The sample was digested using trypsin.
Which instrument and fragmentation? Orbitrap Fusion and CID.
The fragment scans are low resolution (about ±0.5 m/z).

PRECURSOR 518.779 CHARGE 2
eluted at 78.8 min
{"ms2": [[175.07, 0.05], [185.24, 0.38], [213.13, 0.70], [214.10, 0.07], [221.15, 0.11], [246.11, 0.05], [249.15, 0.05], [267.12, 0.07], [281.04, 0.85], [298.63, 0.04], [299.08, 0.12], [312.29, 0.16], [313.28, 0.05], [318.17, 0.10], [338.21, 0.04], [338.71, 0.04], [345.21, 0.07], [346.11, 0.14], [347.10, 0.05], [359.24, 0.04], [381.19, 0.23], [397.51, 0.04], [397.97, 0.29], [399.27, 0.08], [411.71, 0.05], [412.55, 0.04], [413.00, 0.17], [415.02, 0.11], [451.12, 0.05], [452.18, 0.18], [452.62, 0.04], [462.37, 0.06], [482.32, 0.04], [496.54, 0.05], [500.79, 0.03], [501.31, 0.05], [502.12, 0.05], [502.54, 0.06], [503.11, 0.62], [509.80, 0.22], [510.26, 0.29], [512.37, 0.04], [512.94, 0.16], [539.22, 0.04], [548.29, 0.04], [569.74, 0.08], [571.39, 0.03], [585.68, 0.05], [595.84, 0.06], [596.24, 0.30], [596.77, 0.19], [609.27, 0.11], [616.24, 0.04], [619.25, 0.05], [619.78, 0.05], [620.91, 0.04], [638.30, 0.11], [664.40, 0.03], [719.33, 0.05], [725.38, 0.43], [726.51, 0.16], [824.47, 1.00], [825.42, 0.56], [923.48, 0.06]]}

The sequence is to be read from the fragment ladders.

Given a precursor m/z of 518.779 and a charge of 2+, the neutral mass equals 1035.543 Da.

The y-ion series, read from the C-terminus, with a start of 19.018 (water plus a proton):
y1 175.07: +156.05 = R
y2 338.21: +163.14 = Y
y3 452.18: +113.97 = N
y4 638.30: +186.12 = W
y5 725.38: +87.08 = S
y6 824.47: +99.09 = V
y7 923.48: +99.01 = V
Taking the last y ion from MH+ leaves 113.07 = L/I

Take a proton (1.007) as the start and read the b series from the N-terminus:
b2 213.13: +212.12 = maybe D + P, or L/I + V; order not shown
b3 312.29: +99.16 = V
b4 399.27: +86.98 = S

So the match is LVVSWNYR, and its mass works out to 1035.550 Da. Caveat: nothing in these steps tells L from I.

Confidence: almost certain, 99%
Marked peaks: y1 (175.07), a2 (185.24), b2 (213.13), b3 (312.29), y2 (338.21), b4-H2O (381.19), b4 (399.27), y6++ (413.00), y3 (452.18), y7++ (462.37), parent-H2O++ (509.80), y4 (638.30), y5 (725.38), y5 iso1 (726.51), y6 (824.47), y6 iso1 (825.42), y7 (923.48)